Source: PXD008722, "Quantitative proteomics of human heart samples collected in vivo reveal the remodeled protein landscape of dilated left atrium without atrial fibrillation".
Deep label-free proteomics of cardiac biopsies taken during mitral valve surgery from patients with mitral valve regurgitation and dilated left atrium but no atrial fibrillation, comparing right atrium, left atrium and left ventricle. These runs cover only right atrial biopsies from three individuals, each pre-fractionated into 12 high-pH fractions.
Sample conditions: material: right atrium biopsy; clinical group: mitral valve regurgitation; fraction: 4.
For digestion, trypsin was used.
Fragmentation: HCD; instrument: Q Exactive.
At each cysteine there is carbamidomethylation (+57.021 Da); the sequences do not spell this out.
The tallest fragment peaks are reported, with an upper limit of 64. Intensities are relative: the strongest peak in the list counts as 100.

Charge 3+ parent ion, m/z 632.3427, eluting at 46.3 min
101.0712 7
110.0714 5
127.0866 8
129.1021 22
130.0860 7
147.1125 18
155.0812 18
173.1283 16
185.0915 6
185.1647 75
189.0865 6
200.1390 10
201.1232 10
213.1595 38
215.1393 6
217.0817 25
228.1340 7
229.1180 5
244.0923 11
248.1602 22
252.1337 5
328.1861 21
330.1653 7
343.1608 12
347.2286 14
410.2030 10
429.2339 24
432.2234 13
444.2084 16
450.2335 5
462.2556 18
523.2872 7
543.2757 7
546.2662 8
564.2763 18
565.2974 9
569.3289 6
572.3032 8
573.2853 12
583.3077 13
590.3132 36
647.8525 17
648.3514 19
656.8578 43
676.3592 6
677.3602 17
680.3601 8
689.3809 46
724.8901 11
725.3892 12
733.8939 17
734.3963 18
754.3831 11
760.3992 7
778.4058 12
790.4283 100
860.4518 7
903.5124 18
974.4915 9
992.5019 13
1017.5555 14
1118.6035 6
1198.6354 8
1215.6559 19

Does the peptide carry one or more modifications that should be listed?
No, nothing to report.

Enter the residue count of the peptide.
Residue count: 18.

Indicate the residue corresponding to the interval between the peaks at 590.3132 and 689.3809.
gap=99.0677; residue=valine (V); residue mass=99.0684

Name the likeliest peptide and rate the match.
VLDTPGPPTNITVQDVTK 99%

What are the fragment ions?
immonium Q	101.0712
internal PG-CO	127.0866
y1-H2O	129.1021
y1-NH3	130.0860
y1	147.1125
internal PG	155.0812
internal TV-CO	173.1283
a2	185.1647
internal DT-CO	189.0865
internal NI-CO	200.1390
internal TV	201.1232
b2	213.1595
internal IT	215.1393
internal DT	217.0817
internal NI	228.1340
internal LD	229.1180
internal QD	244.0923
y2	248.1602
internal PGP	252.1337
b3	328.1861
internal LDT	330.1653
internal VQD	343.1608
y3	347.2286
internal PPTN	410.2030
b4	429.2339
internal TVQD	444.2084
internal PGPPT	450.2335
y4	462.2556
internal PPTNI	523.2872
internal PGPPTN	564.2763
b6-H2O	565.2974
y5-H2O	572.3032
y5-NH3	573.2853
b6	583.3077
y5	590.3132
y12-H2O++	647.8525
y12-H2O++ 13C	648.3514
y12++	656.8578
y13-H2O++	676.3592
b7	680.3601
y6	689.3809
y14-H2O++	724.8901
y14-H2O++ 13C	725.3892
y14++	733.8939
y14++ 13C	734.3963
y7	790.4283
b9-H2O	860.4518
y8	903.5124
b10-H2O	974.4915
b10	992.5019
y9	1017.5555
y10	1118.6035
y11-NH3	1198.6354
y11	1215.6559